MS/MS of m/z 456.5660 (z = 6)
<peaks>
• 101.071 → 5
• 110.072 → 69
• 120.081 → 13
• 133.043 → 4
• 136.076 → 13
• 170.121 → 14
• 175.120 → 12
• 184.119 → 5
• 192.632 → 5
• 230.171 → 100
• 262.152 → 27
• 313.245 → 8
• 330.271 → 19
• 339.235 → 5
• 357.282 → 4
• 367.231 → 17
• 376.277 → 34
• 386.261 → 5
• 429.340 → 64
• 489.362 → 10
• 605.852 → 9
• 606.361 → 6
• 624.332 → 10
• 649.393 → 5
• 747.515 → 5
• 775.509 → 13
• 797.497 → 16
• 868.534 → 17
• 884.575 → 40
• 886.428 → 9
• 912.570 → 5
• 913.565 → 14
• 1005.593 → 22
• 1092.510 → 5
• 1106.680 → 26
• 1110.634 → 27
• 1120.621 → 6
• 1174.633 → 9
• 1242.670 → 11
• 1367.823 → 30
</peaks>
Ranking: {"(tmt)-HQEFDNHINSYDHAHK(tmt)QR": "fairly confident"}
Modifications: a TMT 6/10/11-plex tag on the N-terminus and a TMT 6/10/11-plex tag on K16; Molecular formula: C113[13C]8H178N36[15N]2O35; Matched intensity: 44%; Measured neutral mass: 2733.352 Da; Residues whose order the peaks leave open: Q2-E3, F4-D5, N6-Y11, H15-Q17
Fragment matches:
<peaks>
• 101.071 → 5 "Imm-Q"
• 110.072 → 69 "Imm-H"
• 120.081 → 13 "Imm-F"
• 133.043 → 4 "none"
• 136.076 → 13 "Imm-Y"
• 170.121 → 14 "none"
• 175.120 → 12 "y1"
• 184.119 → 5 "b1(2+)"
• 192.632 → 5 "none"
• 230.171 → 100 "intact tag"
• 262.152 → 27 "none"
• 313.245 → 8 "none"
• 330.271 → 19 "none"
• 339.235 → 5 "a1"
• 357.282 → 4 "none"
• 367.231 → 17 "b1"
• 376.277 → 34 "none"
• 386.261 → 5 "none"
• 429.340 → 64 "none"
• 489.362 → 10 "none"
• 605.852 → 9 "none"
• 606.361 → 6 "none"
• 624.332 → 10 "b3"
• 649.393 → 5 "none"
• 747.515 → 5 "none"
• 775.509 → 13 "none"
• 797.497 → 16 "y4"
• 868.534 → 17 "y5"
• 884.575 → 40 "none"
• 886.428 → 9 "b5"
• 912.570 → 5 "none"
• 913.565 → 14 "none"
• 1005.593 → 22 "y6"
• 1092.510 → 5 "none"
• 1106.680 → 26 "none"
• 1110.634 → 27 "none"
• 1120.621 → 6 "y7"
• 1174.633 → 9 "none"
• 1242.670 → 11 "none"
• 1367.823 → 30 "none"
</peaks>

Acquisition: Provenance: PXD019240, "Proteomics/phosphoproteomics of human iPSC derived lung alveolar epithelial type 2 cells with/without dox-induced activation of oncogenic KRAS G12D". In terms of species, the sample is from Homo sapiens. Sample details: strain: iPSC line with NKX2-1 GFP and SFTPC tdTomato reporters; material: iPSC-derived alveolar epithelial type 2 cells; genotype: doxycycline-inducible KRAS G12D in AAVS1; extract: whole proteome; tmt mix: doxycycline vs vehicle. Digestion of the proteins employed trypsin. Mass spectrometer: Q Exactive HF-X. Fragment m/z values are singly charged equivalents where a charge could be assigned, and as recorded otherwise.